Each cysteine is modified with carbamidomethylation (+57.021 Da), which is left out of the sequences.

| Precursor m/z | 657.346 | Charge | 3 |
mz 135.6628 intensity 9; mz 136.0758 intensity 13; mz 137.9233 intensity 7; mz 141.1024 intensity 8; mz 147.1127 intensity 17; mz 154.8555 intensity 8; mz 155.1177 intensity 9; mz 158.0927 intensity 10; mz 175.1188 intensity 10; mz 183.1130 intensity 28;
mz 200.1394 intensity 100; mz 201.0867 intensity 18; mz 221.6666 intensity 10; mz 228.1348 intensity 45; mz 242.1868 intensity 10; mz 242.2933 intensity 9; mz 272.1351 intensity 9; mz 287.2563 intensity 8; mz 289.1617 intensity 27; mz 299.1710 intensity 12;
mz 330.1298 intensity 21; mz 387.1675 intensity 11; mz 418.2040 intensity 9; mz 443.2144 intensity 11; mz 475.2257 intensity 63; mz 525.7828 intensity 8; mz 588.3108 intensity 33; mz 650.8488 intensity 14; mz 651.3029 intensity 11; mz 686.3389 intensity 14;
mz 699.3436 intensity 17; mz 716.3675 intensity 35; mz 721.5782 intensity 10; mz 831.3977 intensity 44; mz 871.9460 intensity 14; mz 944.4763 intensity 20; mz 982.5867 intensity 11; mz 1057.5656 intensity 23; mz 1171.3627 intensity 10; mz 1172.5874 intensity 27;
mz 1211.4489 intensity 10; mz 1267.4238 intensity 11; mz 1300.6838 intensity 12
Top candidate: unidentified

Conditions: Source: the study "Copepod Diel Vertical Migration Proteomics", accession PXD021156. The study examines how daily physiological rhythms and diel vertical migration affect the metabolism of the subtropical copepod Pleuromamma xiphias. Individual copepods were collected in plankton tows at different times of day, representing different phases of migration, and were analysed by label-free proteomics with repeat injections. Conditions of this sample: organism: Pleuromamma xiphias; material: whole body (single copepod); setting: open ocean, subtropical Atlantic, plankton tow. Proteins were cut into peptides with trypsin. Fragment spectra were generated by HCD and measured on Q Exactive.